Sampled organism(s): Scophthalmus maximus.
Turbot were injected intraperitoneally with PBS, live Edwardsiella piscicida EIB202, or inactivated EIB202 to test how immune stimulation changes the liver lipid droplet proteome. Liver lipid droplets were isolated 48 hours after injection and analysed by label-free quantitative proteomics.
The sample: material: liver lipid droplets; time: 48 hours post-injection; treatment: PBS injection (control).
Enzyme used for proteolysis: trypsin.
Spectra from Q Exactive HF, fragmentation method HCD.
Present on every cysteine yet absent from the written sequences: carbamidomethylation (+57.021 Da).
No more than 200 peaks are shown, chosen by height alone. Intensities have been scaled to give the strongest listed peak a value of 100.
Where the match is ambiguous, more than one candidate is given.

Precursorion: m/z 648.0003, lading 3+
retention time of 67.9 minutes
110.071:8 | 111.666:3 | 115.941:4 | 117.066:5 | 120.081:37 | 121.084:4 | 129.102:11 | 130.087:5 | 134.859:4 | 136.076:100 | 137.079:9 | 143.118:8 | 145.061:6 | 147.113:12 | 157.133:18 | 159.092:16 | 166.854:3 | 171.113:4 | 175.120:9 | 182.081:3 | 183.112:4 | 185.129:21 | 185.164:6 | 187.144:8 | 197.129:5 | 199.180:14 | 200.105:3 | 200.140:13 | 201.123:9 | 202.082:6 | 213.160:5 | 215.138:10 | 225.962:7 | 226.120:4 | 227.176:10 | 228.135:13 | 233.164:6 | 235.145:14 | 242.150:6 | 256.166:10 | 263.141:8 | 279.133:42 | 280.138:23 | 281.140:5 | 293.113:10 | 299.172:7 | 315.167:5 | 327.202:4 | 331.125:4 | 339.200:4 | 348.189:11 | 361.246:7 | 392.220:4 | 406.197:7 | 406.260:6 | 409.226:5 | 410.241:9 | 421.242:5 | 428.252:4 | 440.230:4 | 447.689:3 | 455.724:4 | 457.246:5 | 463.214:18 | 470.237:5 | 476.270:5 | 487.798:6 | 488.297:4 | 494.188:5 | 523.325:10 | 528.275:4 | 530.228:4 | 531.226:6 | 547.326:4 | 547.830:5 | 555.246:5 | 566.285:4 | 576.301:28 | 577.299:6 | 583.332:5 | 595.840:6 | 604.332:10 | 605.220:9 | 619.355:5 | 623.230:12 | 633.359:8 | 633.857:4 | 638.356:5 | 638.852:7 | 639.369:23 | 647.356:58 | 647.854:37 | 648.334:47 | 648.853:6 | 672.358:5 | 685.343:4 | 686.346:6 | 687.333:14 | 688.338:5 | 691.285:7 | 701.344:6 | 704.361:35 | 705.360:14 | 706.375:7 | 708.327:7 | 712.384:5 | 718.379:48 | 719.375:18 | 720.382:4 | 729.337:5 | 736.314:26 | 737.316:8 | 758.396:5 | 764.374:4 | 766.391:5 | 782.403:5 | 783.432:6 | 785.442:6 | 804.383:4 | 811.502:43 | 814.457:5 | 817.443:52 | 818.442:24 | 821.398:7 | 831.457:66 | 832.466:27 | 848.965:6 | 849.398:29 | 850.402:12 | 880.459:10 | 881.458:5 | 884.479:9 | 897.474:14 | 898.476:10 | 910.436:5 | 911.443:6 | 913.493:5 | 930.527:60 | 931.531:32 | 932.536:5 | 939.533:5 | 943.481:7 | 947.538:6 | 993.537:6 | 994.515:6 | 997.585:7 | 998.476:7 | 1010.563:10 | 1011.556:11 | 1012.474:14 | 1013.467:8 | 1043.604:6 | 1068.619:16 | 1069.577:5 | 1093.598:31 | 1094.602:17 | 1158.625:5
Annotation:
147.113 y1 +K
361.246 y3 +TI
476.270 y4 +D
604.332 y5 +Q
718.379 y6 +N
831.457 y7 +L
930.527 y8 +V
1093.598 y9 +Y
145.061 b2 +SG
202.082 b3 +G
331.125 b4 +E
494.188 b5 +Y
623.230 b6 +E
736.314 b7 +L
849.398 b8 +I
1012.474 b9 +Y
129.102 y1-H2O
130.087 y1-NH3
701.344 y6-NH3
913.493 y8-NH3
457.246 y8-NH3++
605.220 b6-H2O
117.066 a2
406.197 int(YEL)
136.076 immonium Y
137.079 immonium Y 13C
737.316 b7 13C
832.466 y7 13C
850.402 b8 13C
931.531 y8 13C
932.536 y8 13C2
1094.602 y9 13C
Peptide call: SGGEYELIYVLNQDTIK
Certainty: 99%
Mods: none
Chemical formula: C87H136N20O30
Calculated mass: 1940.9731 Da
Precursor error: +3.1 ppm
Matched intensity: 33%
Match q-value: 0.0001
Precursor neutral mass: 1940.979 Da
Order taken from the database: S1-G2, T15-I16
Probable co-eluting peptide: IAAATIGNANILLQIDNSK, charge 3, m/z 647.37; its peaks: b2 185.129, b3 256.166, b4 327.202, y3 348.189, b5 428.252, y4 463.214, y5 576.301, y6 704.361, b9 783.432, y7 817.443, b10 897.474, b11 1010.563, y9 1043.604